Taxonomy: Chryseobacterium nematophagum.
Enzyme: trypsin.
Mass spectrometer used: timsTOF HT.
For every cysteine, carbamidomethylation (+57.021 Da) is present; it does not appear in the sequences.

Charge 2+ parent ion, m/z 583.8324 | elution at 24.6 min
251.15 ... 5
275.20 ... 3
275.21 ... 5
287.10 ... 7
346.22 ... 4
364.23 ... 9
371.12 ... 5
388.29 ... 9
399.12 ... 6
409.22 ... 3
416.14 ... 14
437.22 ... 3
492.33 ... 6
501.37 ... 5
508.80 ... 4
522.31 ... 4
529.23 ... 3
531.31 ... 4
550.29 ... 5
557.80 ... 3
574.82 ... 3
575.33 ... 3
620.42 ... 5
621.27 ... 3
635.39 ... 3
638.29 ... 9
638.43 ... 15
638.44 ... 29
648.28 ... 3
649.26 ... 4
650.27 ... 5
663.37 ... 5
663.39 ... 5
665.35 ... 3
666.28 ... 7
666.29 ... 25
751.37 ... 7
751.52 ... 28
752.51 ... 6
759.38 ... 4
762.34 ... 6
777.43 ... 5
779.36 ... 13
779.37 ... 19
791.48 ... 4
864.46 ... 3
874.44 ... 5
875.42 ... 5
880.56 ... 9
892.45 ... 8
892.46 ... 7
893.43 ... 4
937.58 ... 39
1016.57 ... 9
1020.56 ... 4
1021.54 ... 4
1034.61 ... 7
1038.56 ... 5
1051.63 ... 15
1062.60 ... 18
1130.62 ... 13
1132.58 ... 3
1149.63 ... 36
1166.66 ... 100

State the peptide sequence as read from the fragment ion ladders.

Precursor m/z = 583.8324, charge = 2+, neutral mass = 1165.650 Da.

From a start of water plus a proton (19.018), the y ions read from the C-terminal end:
y2 275.21: +256.19 = a gap consistent with K + K
y3 388.29: +113.08 = L/I
y4 501.37: +113.08 = L/I
y5 638.44: +137.07 = H
y6 751.52: +113.08 = L/I
y7 880.56: +129.04 = E
y8 937.58: +57.02 = G
y9 1051.63: +114.05 = N
Last y -> MH+ (whole peptide): 115.03 = D

b series | from N-terminus | start H+ (1.007):
b? 287.10: +286.09 = an unassigned stretch
b? 416.14: +129.04 = E
b? 529.23: +113.09 = L/I
b? 666.29: +137.06 = H
b? 779.37: +113.08 = L/I
b? 892.45: +113.08 = L/I
b? 1020.56: +128.11 = K
Subtract the last b ion from the whole peptide (MH+, less water): 128.09 = K

Match = DNGEIHLLKK, mass (calc.) = 1165.646 Da. The steps do not tell L from I, so the letters chosen there are not shown by the ladders.

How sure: almost certain, 99%
Peak identities:
y2+ 275.21
y3+ 388.29
y4+ 501.37
y5+ 638.44
y6+ 751.52
y7+ 880.56
y8+ 937.58
y9+ 1051.63
b3+ 287.10
b4+ 416.14
b5+ 529.23
b6+ 666.29
b7+ 779.37
b8+ 892.45
b9+ 1020.56
y9-NH3+ 1034.61
b4-NH3+ 399.12
b6-H2O+ 648.28
b6-NH3+ 649.26
b7-NH3+ 762.34
b8-H2O+ 874.44
b8-NH3+ 875.42
a6+ 638.29
a7+ 751.37
a8+ 864.46
p-H2O++ 574.82
p+ 1166.66
internal IH 251.15
internal IHL 364.23
internal GEIH 437.22
internal HLLK 492.33